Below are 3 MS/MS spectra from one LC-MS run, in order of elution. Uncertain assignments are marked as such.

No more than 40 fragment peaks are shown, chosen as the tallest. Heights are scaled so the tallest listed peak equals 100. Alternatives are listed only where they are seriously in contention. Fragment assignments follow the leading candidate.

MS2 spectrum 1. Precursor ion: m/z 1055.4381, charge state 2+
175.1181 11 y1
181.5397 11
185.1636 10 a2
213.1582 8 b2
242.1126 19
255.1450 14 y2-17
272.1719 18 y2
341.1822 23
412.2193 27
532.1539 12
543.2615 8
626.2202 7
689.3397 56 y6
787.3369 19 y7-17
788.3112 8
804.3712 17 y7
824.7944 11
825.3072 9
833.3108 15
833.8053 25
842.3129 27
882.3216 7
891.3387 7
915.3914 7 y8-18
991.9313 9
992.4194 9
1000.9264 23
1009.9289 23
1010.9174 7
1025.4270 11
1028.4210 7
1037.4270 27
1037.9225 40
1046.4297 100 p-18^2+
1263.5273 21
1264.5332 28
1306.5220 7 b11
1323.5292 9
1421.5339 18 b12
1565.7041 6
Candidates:
* VLVDNYFC[Carbamidomethyl]GAEDGLSC[Carbamidomethyl]PR, carrying a calcium ion in place of two protons (+37.947 Da) at an undetermined site (prob. 0.40)
* another sequence or form (prob. 0.60)

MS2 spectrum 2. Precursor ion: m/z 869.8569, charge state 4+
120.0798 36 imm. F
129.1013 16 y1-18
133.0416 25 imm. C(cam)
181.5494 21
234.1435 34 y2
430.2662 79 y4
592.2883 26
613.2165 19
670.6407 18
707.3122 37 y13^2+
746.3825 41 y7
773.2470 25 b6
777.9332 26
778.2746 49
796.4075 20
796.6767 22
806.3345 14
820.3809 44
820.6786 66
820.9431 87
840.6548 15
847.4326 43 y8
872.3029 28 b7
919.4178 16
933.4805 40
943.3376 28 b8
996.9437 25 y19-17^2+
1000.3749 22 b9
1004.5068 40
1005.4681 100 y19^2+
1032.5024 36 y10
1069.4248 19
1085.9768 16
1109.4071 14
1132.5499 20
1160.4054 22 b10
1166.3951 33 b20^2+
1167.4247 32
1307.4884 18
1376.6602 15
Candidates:
* AC[Carbamidomethyl]EDHC[Carbamidomethyl]VAGC[Carbamidomethyl]FC[Carbamidomethyl]PEGTVLDDIGQTGC[Carbamidomethyl]VPVSK with a potassium ion in place of a proton (+37.956 Da); the site is not settled (prob. 0.40)
* another sequence or form (prob. 0.60)

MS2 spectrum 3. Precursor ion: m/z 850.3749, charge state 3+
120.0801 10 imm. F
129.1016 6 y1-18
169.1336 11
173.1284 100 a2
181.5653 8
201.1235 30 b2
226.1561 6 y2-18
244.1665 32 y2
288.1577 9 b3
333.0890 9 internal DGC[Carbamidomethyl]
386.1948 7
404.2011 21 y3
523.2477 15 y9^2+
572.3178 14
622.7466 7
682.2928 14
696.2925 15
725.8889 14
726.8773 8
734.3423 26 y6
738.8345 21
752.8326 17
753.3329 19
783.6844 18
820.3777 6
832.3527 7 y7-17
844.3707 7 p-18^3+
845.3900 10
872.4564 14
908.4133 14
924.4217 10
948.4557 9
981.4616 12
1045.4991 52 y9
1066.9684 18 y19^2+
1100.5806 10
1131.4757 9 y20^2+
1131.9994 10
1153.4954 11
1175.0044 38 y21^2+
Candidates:
* SLSEGDITC[Carbamidomethyl]SVGFIPVDGC[Carbamidomethyl]IC[Carbamidomethyl]PK + a potassium ion in place of a proton (+37.956 Da) (site open) (prob. 0.40)
* another sequence or form (prob. 0.60)

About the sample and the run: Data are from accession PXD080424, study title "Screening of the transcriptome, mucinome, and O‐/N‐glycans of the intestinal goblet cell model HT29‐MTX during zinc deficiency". Source organism: Homo sapiens. Digested with trypsin. MS/MS on Orbitrap Eclipse, fragmentation by HCD.